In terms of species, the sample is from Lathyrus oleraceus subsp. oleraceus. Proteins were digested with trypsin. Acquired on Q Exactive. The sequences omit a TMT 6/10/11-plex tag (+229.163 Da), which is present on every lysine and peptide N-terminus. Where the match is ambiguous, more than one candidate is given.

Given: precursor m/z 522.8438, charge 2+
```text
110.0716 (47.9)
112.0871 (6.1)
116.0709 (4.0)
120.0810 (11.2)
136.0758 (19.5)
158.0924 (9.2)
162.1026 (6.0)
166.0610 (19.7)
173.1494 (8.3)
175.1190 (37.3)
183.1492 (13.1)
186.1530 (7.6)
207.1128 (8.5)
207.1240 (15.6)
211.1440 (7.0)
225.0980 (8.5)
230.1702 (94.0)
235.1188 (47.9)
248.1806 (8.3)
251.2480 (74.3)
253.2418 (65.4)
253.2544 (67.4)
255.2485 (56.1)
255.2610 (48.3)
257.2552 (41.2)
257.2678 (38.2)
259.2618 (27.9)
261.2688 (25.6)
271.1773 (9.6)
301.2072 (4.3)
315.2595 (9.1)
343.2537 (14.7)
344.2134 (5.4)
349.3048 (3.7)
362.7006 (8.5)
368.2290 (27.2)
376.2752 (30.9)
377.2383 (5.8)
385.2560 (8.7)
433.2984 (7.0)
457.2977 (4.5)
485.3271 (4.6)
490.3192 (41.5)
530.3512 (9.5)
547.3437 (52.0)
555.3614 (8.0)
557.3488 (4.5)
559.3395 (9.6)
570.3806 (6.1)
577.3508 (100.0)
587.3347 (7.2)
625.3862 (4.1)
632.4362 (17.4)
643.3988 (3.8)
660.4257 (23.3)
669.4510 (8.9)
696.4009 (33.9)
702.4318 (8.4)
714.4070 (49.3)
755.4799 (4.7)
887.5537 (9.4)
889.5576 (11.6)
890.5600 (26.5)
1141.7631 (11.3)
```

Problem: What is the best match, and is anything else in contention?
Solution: LFGIPLR 95%

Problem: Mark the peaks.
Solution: Imm-R-17 112.0871, Imm-F 120.0810, y1-17 158.0924, y1 175.1190, tag ion 230.1702, y2-17 271.1773, a1 315.2595, b1 343.2537, y3-17 368.2290, y3 385.2560, b2 490.3192, b3 547.3437, y5 555.3614, a4 632.4362, b4 660.4257, y6 702.4318

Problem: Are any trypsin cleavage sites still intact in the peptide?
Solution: None present.